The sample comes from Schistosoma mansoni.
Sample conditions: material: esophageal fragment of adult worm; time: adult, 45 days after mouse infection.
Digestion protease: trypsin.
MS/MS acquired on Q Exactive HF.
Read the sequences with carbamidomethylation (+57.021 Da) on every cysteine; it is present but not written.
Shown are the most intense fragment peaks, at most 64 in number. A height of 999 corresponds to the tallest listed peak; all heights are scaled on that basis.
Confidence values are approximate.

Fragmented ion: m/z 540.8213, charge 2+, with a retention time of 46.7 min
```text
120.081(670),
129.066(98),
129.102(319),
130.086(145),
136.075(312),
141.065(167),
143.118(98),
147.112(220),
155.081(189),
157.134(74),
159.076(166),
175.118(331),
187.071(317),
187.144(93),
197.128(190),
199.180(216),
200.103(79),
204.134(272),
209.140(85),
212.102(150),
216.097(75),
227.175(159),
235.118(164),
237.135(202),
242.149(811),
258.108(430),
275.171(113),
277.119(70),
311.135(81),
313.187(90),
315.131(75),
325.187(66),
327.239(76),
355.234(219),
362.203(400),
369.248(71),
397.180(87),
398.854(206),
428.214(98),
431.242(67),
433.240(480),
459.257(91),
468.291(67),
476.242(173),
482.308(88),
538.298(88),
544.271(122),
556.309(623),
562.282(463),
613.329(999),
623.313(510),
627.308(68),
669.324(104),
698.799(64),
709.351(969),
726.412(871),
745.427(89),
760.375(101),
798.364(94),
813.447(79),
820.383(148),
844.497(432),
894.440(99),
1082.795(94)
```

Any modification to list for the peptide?
No modifications to list.

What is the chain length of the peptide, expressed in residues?
Its length is 12 residues.

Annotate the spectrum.
y1 = 147.112, y2 = 204.134, y4 = 362.203, y5 = 459.257, y6 = 556.309, y7 = 613.329, y8 = 726.412, b2 = 129.066, b3 = 242.149, b4 = 355.234, y1-H2O = 129.102, y1-NH3 = 130.086, y6-H2O = 538.298, a4 = 327.239, internal GTG = 216.097

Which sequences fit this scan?
GALLLGPPGTGK
Confidence: high
Also possible: nothing close
Another precursor seems to contribute: ADALQAGASQFEASAGK/3 at m/z 541.26, with b2 = 187.071, b3 = 258.108, y3 = 275.171, y5 = 433.240, y6 = 562.282, b7 = 627.308, y7 = 709.351